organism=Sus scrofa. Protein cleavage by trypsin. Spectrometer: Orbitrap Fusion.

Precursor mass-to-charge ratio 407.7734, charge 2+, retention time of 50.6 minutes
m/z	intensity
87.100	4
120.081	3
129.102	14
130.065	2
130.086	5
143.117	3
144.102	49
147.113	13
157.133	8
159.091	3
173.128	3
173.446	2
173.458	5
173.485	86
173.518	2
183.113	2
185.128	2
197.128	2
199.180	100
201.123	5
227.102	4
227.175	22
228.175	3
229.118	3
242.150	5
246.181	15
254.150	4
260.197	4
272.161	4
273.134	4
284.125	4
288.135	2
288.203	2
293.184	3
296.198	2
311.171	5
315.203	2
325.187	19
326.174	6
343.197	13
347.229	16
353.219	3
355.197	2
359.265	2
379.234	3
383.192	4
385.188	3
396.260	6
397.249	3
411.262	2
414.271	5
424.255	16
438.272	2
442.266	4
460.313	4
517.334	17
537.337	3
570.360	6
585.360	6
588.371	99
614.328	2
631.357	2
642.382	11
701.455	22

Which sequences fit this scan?
LLAGLTVK
How sure: 99%
Other candidates: none

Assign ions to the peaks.
  129.102 y1-18
  130.086 y1-17
  147.113 y1
  157.133 LA-28 internal
  173.128 TV-28 internal
  183.113 TV-18 internal
  185.128 LA internal
  199.180 a2
  201.123 TV internal
  227.175 b2
  242.150 LAG internal
  246.181 y2
  254.150 GLT-18 internal
  272.161 GLT internal
  343.197 AGLT internal
  347.229 y3
  460.313 y4
  517.334 y5
  570.360 y6-18
  588.371 y6
  701.455 y7